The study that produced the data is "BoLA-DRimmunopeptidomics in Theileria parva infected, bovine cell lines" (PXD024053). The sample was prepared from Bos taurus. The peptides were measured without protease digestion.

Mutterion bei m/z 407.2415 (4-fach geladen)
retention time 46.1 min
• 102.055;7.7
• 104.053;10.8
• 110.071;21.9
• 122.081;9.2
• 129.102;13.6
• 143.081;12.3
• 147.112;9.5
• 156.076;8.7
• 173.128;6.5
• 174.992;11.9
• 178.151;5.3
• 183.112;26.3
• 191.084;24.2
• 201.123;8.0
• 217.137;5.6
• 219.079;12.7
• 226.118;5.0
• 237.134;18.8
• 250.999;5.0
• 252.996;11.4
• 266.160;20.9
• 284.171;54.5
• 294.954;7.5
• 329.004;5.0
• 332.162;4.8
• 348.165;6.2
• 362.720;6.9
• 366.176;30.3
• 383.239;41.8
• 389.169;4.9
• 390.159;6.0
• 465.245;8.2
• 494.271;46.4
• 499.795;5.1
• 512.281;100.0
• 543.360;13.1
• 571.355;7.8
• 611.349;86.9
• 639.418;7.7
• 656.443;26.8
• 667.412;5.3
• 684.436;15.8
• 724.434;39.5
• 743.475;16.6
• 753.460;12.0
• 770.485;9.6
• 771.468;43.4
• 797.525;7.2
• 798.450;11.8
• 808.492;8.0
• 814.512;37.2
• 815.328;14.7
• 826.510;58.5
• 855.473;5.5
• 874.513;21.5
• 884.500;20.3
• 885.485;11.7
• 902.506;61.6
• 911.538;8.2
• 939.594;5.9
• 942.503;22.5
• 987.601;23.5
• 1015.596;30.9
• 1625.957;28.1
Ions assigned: immonium E (102.055); immonium M (104.053); immonium H (110.071); y1-H2O (129.102); y1 (147.112); int. SL-CO (173.128); int. SL-H2O (183.112); int. SM-CO (191.084); int. SL (201.123); int. SM (219.079); b2-NH3 (226.118); int. VH (237.134); y2-H2O (266.160); y2 (284.171); int. LSM (332.162); int. EVH-H2O (348.165); y6²⁺ (362.720); int. EVH (366.176); y3 (383.239); int. VEVH (465.245); y4-H2O (494.271); y4 (512.281); a5 (543.360); b5 (571.355); y5 (611.349); a6 (656.443); b6-NH3 (667.412); b6 (684.436); y6 (724.434); a7 (743.475); b7-H2O (753.460); b7 (771.468); y7 (855.473); a8 (874.513); b8-H2O (884.500); b8-NH3 (885.485); b8 (902.506); y8 (942.503); a9 (987.601); b9 (1015.596)
Leading candidate: NKKSLLSMLVEVHK
ID confidence: very high
Molecular formula: C72H128N20O20S; Precursor mass error: +2.1 ppm; Bond coverage: 9 of 13; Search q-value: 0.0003; Protein: Carboxypeptidase D (CPD, E1BLR9); Position in protein: 1197-1210; Protein's organism: Bos taurus; Precursor neutral mass: 1624.937 Da; Order not fixed by the main ion series: N1-L5